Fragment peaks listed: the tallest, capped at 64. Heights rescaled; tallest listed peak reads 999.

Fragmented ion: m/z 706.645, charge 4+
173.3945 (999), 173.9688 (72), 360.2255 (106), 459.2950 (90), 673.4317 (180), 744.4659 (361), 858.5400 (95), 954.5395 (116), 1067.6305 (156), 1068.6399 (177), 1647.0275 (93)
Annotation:
- y3, 360.2255
- y4, 459.2950
- y6, 673.4317
- y7, 744.4659
- b9, 954.5395
- b10, 1067.6305
- b10 isotope, 1068.6399
Top candidate: VMQSGKPLLIIAEDVDGEALATLVVNK (uncertain)
Measured neutral mass: 2822.551 Da

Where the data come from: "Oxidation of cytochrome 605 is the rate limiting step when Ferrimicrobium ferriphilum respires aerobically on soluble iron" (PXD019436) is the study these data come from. Organism of origin: Ferrimicrobium acidiphilum DSM 19497. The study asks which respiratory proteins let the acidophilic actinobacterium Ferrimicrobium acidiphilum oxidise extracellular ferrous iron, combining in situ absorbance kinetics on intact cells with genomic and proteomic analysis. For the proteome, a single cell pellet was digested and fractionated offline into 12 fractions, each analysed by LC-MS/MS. The sample: run type: fraction series; strain: DSM 19497; material: cells; fraction: basic reverse phase fraction 02. Digest: trypsin. The measurements used Orbitrap Fusion as the mass spectrometer and HCD for fragmentation.